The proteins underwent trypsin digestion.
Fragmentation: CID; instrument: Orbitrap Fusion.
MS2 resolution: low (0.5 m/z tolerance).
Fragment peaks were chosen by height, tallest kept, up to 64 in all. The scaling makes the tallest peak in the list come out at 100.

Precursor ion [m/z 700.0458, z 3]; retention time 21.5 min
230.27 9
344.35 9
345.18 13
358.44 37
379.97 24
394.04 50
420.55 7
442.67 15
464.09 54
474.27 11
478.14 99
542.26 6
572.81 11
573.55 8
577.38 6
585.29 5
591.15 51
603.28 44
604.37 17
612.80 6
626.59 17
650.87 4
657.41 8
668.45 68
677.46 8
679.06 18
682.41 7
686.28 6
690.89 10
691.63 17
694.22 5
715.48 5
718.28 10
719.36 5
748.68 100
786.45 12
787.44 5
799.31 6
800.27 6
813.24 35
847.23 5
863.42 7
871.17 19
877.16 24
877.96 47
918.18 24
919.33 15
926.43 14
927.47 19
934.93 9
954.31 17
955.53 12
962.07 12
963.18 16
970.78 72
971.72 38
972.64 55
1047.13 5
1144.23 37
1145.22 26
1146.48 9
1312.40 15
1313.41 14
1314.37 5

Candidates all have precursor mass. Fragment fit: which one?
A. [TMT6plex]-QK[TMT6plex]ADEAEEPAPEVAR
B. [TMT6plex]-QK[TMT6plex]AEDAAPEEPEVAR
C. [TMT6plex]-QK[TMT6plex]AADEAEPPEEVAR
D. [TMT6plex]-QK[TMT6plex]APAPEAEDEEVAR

[TMT6plex]-QK[TMT6plex]APAPEAEDEEVAR, option D. Count the b and y ions that match: 12 for A, 14 for B, 18 for C and 26 for D.

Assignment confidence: 99%
Fragment assignments: 345.18 y3, 358.44 b2(2+), 394.04 b3(2+), 474.27 y4, 478.14 b5(2+), 572.81 y10(2+), 591.15 b7(2+), 603.28 y5, 604.37 y5 iso1, 626.59 b8(2+), 690.89 b9(2+), 715.48 b2, 718.28 y6, 719.36 y6 iso1, 748.68 b10(2+), 786.45 b3, 787.44 b3 iso1, 813.24 b11(2+), 847.23 y7, 871.17 y14(2+), 877.16 b12(2+), 918.18 y8, 919.33 y8 iso1, 927.47 b13(2+), 954.31 b5, 1047.13 y9, 1144.23 y10, 1145.22 y10 iso1, 1312.40 y12, 1313.41 y12 iso1